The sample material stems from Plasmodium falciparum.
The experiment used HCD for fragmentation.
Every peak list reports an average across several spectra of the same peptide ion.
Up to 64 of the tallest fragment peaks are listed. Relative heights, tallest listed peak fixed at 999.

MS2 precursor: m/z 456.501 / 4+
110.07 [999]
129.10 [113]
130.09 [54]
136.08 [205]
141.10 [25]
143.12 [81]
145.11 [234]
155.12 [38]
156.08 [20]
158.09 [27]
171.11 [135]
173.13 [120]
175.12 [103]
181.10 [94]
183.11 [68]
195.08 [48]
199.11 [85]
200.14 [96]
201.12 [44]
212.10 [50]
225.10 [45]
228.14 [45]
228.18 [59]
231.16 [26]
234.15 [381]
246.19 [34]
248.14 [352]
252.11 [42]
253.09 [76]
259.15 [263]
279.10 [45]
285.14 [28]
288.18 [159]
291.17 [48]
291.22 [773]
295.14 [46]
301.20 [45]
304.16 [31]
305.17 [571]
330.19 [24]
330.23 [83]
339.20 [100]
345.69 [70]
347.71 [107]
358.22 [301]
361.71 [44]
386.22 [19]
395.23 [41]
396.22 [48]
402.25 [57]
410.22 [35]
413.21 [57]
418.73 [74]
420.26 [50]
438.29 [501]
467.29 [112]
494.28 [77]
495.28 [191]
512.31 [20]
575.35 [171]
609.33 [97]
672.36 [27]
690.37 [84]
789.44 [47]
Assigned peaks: 110.07 = imm H, 145.11 = tag ion, 171.11 = internal PT-28, 173.13 = internal TV-28, 181.10 = internal PT-18, 183.11 = internal TV-18, 199.11 = internal PT, 200.14 = internal NI-28, 201.12 = internal TV, 212.10 = internal NP, 225.10 = internal DH-28, 228.14 = internal NI, 231.16 = a1, 248.14 = b3^2, 252.11 = internal HN, 253.09 = internal DH, 259.15 = b1, 285.14 = internal HF, 288.18 = y3^2, 291.22 = y1, 305.17 = b4^2, 330.23 = a2, 345.69 = y4^2, 358.22 = b2, 361.71 = b5^2, 386.22 = y5-18^2, 395.23 = y5^2, 410.22 = b6-17^2, 413.21 = internal PTVD, 418.73 = b6^2, 438.29 = y2, 467.29 = a3, 494.28 = y7^2, 495.28 = b3, 575.35 = y3, 609.33 = b4, 672.36 = y4-18, 690.37 = y4, 789.44 = y5
Possible peptides:
1. (itraq4)-NVHNINPTVDHFK(itraq4), probability 99%
Modified residues: an iTRAQ 4-plex tag on the N-terminus and an iTRAQ 4-plex tag on K13
Molecular formula: C76[13C]6H127N23[15N]2O22
Monoisotopic mass: 1821.9730 Da
Share of listed intensity explained: 78%